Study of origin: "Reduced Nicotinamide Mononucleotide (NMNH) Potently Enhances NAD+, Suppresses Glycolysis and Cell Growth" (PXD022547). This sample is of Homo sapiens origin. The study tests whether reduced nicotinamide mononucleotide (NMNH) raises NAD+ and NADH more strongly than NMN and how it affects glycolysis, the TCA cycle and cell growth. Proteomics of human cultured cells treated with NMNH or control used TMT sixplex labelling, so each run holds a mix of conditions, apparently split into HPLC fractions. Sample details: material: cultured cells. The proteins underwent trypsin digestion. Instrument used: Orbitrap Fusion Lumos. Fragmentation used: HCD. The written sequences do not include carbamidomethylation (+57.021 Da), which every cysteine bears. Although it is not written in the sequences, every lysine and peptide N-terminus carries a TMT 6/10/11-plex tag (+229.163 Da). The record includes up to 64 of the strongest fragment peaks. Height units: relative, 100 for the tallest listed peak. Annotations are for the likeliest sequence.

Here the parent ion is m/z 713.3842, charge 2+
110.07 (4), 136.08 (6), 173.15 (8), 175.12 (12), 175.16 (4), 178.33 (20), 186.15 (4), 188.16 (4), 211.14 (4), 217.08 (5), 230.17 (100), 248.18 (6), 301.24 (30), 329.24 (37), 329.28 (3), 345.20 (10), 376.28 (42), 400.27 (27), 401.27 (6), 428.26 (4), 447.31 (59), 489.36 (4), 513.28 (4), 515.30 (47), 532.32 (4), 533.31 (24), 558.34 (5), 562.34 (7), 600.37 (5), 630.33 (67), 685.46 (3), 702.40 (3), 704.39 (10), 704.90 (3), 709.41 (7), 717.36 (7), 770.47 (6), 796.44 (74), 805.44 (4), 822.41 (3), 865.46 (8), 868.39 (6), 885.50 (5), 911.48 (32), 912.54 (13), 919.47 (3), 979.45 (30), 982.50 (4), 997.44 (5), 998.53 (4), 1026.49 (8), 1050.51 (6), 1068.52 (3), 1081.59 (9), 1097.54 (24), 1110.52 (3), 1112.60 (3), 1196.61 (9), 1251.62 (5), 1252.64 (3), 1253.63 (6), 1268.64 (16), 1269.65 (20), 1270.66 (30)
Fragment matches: 230.17 = tag ion, 301.24 = a1, 329.24 = b1, 376.28 = y1, 400.27 = b2, 447.31 = y2, 515.30 = b3, 562.34 = y3, 630.33 = b4, 704.39 = precursor-18^2, 709.41 = y4, 717.36 = b5, 796.44 = y5, 979.45 = b7, 1026.49 = y7, 1097.54 = y8
Likeliest peptide: VADN[+0.9840]SFDAK (prob. 99%)
PTMs: deamidation on N4
Formula: C57[13C]8H102N12[15N]2O21
Precursor mass error: -1.0 ppm
Intensity explained: 61%
Bonds covered: 8 of 8
From protein: Nucleolar and coiled-body phosphoprotein 1 (NOLC1, Q14978)
Species: Homo sapiens
Precursor neutral mass: 1424.754 Da
Order taken from the database: none